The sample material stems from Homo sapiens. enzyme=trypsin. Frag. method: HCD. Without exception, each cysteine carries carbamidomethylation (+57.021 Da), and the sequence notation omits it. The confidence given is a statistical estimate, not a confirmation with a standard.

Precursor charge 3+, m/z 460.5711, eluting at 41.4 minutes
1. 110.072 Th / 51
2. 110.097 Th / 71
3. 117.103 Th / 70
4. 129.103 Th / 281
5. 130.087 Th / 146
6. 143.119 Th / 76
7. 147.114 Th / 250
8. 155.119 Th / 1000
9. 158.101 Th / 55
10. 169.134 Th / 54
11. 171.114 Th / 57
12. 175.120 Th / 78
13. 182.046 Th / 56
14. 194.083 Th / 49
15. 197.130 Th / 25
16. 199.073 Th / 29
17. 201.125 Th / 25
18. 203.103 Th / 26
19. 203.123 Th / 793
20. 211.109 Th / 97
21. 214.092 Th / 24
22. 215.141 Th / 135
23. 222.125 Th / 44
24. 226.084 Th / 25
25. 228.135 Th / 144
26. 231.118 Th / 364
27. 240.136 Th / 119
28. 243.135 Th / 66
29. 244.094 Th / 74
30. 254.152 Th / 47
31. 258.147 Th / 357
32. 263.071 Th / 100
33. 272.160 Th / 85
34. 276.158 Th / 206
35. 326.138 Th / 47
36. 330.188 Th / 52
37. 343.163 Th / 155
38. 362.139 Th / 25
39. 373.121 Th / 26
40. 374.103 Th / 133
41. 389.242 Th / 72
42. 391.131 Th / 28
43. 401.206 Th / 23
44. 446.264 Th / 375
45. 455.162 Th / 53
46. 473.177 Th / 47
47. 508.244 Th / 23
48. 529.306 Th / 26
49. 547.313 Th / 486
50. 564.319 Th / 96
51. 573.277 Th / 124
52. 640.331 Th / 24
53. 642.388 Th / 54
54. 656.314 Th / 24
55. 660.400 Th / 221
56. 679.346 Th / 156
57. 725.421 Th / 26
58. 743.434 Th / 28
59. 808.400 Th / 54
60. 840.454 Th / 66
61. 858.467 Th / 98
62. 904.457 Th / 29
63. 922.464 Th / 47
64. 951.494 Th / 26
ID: VMVQDM[Oxidation]LTGIEK
Confidence: 0.99
Mods: oxidation on M6 | Chemical formula: C58H102N14O20S2 | Monoisotopic mass: 1378.6836 Da | Precursor error: +5.7 ppm | Intensity explained: 64% | Backbone bonds with an ion: 10 of 11 | Neutral mass: 1378.691 Da | Order taken from the database: V1-M2
Assignments:
y1-H2O: 129.103
y1-NH3: 130.087
internal GI-CO: 143.119
y1: 147.114
internal GI: 171.114
internal LT-H2O: 197.130
a2: 203.123
internal LT: 215.141
internal VQ: 228.135
b2: 231.118
internal IE: 243.135
internal QD: 244.094
y2-H2O: 258.147
internal DM[Oxidation]: 263.071
y2: 276.158
b3: 330.188
internal VQD: 343.163
y3: 389.242
internal QDM[Oxidation]: 391.131
internal TGIE: 401.206
y4: 446.264
y5-H2O: 529.306
y5: 547.313
b5: 573.277
y6-H2O: 642.388
b6-CH4SO: 656.314
y6: 660.400
y7-CH4SO: 743.434
y8-CH4SO: 858.467
y8-H2O: 904.457
y8: 922.464